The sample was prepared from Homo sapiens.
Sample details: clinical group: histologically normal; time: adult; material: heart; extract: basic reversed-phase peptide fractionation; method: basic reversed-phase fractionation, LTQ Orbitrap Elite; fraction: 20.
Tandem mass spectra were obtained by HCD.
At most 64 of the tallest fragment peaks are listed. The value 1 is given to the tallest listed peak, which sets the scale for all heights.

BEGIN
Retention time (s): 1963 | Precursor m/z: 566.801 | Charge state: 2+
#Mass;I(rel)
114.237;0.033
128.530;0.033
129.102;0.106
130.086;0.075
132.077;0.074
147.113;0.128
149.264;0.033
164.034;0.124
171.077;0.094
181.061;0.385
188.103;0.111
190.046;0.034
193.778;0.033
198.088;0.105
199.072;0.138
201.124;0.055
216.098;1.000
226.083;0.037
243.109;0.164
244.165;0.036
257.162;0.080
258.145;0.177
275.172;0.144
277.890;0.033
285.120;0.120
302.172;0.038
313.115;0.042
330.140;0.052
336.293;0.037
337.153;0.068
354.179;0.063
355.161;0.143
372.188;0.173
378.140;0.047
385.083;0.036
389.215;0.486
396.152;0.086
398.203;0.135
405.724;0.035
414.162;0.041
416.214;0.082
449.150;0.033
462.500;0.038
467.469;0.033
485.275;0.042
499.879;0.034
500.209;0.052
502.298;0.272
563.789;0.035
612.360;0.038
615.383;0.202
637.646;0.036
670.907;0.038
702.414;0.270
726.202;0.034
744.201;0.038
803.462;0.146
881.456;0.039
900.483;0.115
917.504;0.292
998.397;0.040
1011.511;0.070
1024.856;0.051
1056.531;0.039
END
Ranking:
* SQNTSLINQK (99%)
Modified residues: none; Chemical formula: C46H81N15O18; Calculated monoisotopic mass: 1131.5884 Da; Share of listed intensity explained: 66%; Backbone bonds with an ion: 8 of 9; Stretches of unproven order: S1-Q2
Fragment assignments: 216.098 = b2, 389.215 = y3, 917.504 = y8, 502.298 = y4, 702.414 = y6, 615.383 = y5, 258.145 = y2-NH3, 372.188 = y3-NH3, 243.109 = int(QN), 803.462 = y7, 275.172 = y2, 199.072 = b2-NH3, 147.113 = y1, 900.483 = y8-NH3, 188.103 = a2, 129.102 = y1-H2O, 198.088 = b2-H2O, 416.214 = int(NTSL), 257.162 = y2-H2O, 130.086 = y1-NH3, 201.124 = int(SL), 500.209 = b5-H2O, 330.140 = b3, 313.115 = b3-NH3, 485.275 = y4-NH3, 414.162 = b4-NH3, 302.172 = int(TSL)